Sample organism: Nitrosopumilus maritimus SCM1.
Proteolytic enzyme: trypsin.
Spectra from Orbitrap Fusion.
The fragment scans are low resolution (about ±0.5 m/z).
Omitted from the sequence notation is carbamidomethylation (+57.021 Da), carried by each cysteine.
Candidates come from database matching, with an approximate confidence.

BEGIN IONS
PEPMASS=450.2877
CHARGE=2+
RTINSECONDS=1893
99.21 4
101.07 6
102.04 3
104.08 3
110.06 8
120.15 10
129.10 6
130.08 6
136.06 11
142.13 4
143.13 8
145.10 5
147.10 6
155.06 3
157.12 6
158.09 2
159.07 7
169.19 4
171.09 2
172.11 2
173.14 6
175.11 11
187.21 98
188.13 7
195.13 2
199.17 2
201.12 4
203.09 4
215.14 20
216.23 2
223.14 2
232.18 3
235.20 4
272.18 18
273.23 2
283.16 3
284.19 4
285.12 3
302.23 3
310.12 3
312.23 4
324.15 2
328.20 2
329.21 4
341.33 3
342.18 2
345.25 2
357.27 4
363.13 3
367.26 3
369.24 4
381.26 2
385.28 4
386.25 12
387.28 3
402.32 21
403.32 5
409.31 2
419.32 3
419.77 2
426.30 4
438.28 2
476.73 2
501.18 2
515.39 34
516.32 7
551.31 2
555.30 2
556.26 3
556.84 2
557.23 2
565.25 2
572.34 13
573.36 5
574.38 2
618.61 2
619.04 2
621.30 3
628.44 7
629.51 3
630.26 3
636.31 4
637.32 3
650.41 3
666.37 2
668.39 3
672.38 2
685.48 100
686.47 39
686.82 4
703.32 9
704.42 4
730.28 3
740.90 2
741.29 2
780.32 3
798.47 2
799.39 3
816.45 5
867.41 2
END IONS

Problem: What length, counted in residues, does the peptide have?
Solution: Residue count: 9.

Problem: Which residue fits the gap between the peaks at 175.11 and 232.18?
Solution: Gap: 57.07 | Match: glycine (G) | Residue mass: 57.02

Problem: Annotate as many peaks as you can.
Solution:
y1: 175.11
y2: 232.18
y3: 345.25
y4: 402.32
y5: 515.39
y6: 628.44
y7: 685.48
y8: 798.47
b2: 215.14
b3: 272.18
b6: 555.30
y1-H2O: 157.12
y3-NH3: 328.20
b4-H2O: 367.26
b7-H2O: 650.41
a2: 187.21
y4 M+1: 403.32
y5 M+1: 516.32
y6 M+1: 629.51
y7 M+1: 686.47

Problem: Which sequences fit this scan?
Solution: TIGILGLGR
Est. probability: 0.99

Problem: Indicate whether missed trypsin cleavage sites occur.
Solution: It has none.